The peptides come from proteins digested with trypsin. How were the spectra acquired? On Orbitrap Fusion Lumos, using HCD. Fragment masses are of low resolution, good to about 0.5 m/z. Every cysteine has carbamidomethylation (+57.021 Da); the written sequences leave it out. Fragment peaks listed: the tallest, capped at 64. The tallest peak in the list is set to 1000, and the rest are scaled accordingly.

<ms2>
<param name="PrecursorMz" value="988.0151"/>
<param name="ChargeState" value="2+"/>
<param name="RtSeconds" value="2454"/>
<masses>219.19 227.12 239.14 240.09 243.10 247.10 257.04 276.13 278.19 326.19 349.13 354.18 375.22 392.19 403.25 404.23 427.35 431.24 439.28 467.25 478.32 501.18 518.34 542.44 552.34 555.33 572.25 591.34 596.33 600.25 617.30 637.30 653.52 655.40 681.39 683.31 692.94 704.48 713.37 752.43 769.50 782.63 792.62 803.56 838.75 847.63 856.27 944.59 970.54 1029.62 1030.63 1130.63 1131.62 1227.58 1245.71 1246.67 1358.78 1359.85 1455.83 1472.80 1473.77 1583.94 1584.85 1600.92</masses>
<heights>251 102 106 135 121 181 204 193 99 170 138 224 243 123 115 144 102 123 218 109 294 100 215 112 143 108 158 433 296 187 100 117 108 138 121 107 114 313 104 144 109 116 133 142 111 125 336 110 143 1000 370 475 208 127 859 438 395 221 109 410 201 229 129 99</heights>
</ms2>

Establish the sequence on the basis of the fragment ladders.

With m/z 988.0151 and charge 2+, the precursor has a neutral mass of 1974.016 Da.

y series, read from the C-terminus, starting from water plus a proton (19.018):
y2 278.19: +259.17 = a mass that would fit C(+57.02) + V, or K/Q + M
y3 349.13: +70.94 = A
y4 478.32: +129.19 = E
y5 591.34: +113.02 = L/I
y6 704.48: +113.14 = L/I
y7 803.56: +99.08 = V
y9 1029.62: +226.06 = a mass that would fit E + P, or L/I + L/I
y10 1130.63: +101.01 = T
y11 1245.71: +115.08 = D
y12 1358.78: +113.07 = L/I
y13 1472.80: +114.02 = N
y14 1600.92: +128.12 = K/Q
Going from the last y ion to the whole peptide (MH+): 374.10 = a stretch that the mass alone does not identify

Reading from the N-terminal end, the b series starts at a proton (1.007):
b2 247.10: +246.09 = a mass that would fit D + M, or F + V, or M(+15.99) + V
b3 375.22: +128.12 = K/Q
b5 617.30: +242.08 = a mass that would fit E + L/I, or K/Q + N

Result: [246.09](K/Q)(K/Q)NLDT[226.06]VLLEA[259.17], incomplete where a mass is shown. L is written for L/I.

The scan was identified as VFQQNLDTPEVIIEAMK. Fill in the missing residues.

The gap of 246.09 is VF, calculated 246.137.
The gap of 226.06 is PE, calculated 226.095.
The gap of 259.17 is MK, calculated 259.135.
The whole peptide comes to 1974.013 Da, against 1974.016 measured.

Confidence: 0.99
Assigned peaks: 219.19 (a2+) | 247.10 (b2+) | 278.19 (y2+) | 349.13 (y3+) | 375.22 (b3+) | 478.32 (y4+) | 591.34 (y5+) | 600.25 (b5-NH3+) | 617.30 (b5+) | 704.48 (y6+) | 713.37 (b6-NH3+) | 803.56 (y7+) | 1029.62 (y9+) | 1030.63 (y9+ isotope) | 1130.63 (y10+) | 1131.62 (y10+ isotope) | 1245.71 (y11+) | 1246.67 (y11+ isotope) | 1358.78 (y12+) | 1359.85 (y12+ isotope) | 1455.83 (y13-NH3+) | 1472.80 (y13+) | 1473.77 (y13+ isotope) | 1600.92 (y14+)